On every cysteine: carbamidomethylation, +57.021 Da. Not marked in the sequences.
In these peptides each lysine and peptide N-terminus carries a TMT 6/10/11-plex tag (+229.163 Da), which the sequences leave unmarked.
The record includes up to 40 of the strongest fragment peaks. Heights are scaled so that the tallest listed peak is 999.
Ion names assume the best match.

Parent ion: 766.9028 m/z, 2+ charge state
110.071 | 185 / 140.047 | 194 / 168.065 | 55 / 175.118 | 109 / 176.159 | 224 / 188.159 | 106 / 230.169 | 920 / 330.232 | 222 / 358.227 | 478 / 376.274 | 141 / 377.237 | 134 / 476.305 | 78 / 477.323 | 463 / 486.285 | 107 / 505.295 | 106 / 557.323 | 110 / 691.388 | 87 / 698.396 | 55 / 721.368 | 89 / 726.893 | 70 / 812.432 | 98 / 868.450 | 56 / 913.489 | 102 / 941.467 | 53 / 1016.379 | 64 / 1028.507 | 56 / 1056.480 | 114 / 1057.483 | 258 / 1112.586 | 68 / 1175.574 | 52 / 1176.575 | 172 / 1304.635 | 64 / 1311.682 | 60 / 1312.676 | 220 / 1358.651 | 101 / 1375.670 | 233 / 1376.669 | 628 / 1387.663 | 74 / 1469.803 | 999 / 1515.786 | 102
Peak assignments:
m/z 230.169: cleaved tag
m/z 358.227: b1
m/z 477.323: y2
m/z 330.232: a1
m/z 376.274: y1
m/z 1056.480: b7
m/z 505.295: b2
m/z 812.432: y5
m/z 721.368: b4
m/z 1028.507: y7
m/z 1175.574: y8
Peptide matches: {"QFSEGYDTK": "99%"}
Formula: C63[13C]8H107N13[15N]2O22
Precursor error: -0.9 ppm
Intensity explained: 37%
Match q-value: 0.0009
From protein: ATP-citrate synthase (NEMVEDRAFT_v1g211386, A7SFA3)
Residues: 926-934
Precursor neutral mass: 1531.791 Da
Stretches of unproven order: S3-E4, G5-D7

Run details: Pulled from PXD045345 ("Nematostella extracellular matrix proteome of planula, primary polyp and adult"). Material from Nematostella vectensis was analysed. Peptides were produced with trypsin as the protease. Measurements were performed with Q Exactive as the instrument.